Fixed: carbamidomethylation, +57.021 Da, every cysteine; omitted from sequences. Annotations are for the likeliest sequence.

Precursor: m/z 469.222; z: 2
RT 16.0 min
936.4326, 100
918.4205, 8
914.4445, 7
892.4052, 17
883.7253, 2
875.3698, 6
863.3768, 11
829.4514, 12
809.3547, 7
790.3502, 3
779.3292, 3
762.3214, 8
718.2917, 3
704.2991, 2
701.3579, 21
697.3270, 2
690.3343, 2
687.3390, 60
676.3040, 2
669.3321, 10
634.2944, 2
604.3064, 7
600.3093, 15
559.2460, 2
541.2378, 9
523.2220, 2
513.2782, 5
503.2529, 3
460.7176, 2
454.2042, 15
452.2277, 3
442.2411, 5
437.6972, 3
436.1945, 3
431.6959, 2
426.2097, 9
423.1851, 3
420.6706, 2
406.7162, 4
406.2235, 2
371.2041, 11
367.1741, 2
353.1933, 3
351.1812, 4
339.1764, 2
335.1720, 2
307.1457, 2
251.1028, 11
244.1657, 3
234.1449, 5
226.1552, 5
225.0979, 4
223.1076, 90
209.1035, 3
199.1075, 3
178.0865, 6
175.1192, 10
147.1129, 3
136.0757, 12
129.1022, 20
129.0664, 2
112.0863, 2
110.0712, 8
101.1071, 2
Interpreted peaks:
147.1129: y1 +K
234.1449: y2 +S
371.2041: y3 +H
442.2411: y4 +A
513.2782: y5 +A
600.3093: y6 +S
687.3390: y7 +S
251.1028: b2 +SY
704.2991: b7
129.1022: y1-18
353.1933: y3-18
669.3321: y7-18
335.1720: y7-18^2+
223.1076: a2
676.3040: a7
209.1035: int. AH
225.0979: int. HS
367.1741: int. SAAH
101.1071: K immonium
110.0712: H immonium
136.0757: Y immonium
Peptide matches: {"SYSSAAHSK": 0.99}
Modified residues: none
Matched intensity: 46%
Cleavages seen: 7 of 8
Order taken from the database: S1-Y2

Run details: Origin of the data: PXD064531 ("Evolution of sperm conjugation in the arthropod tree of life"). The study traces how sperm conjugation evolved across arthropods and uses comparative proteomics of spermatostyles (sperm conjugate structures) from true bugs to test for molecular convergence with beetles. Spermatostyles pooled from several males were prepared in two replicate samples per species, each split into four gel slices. Recorded for this sample: organism: Cuerna striata; material: spermatostyles (pooled from several males); extract: SDS-PAGE gel slice, in-gel tryptic digest; fraction: gel slice 3. Proteolysis: trypsin. Source instrument: Orbitrap Fusion Lumos.